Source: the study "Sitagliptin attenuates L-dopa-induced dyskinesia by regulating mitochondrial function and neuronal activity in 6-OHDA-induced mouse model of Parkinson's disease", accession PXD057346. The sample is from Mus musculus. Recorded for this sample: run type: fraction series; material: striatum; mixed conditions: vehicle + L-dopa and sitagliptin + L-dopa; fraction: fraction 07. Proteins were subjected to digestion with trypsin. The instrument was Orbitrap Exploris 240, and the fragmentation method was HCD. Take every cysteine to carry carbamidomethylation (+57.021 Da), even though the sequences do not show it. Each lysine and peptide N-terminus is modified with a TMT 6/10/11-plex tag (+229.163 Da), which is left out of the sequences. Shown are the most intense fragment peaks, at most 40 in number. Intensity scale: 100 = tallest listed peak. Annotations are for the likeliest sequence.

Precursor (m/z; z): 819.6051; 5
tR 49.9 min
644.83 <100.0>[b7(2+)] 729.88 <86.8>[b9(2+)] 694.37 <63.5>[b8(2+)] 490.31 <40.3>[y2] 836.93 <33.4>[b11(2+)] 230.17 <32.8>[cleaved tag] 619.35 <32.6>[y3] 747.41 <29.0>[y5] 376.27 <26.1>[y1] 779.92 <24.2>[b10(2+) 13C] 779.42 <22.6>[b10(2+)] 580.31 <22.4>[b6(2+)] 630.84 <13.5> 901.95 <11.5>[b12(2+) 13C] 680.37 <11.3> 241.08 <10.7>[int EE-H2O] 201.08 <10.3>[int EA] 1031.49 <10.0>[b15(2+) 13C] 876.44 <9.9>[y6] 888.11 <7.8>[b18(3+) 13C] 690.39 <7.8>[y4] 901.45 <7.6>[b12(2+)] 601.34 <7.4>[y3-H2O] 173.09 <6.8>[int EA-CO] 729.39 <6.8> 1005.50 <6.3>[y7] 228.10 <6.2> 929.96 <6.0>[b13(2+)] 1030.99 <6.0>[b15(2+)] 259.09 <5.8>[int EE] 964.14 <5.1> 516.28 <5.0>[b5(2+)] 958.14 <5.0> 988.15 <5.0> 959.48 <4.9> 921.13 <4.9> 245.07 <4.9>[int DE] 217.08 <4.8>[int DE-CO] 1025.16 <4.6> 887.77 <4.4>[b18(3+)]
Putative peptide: KEEGEQEVAVDEGSDENKVEAEEEGAENK
Assignment confidence: very strong
Other contenders: n/a
PTMs: only the fixed ones | Molecular formula: C159[13C]16H281N39[15N]4O68 | Cleavages seen: 18 of 28 | Protein match: High mobility group nucleosome-binding domain-containing protein 5 (Hmgn5, Q9JL35) | Protein's organism: Mus musculus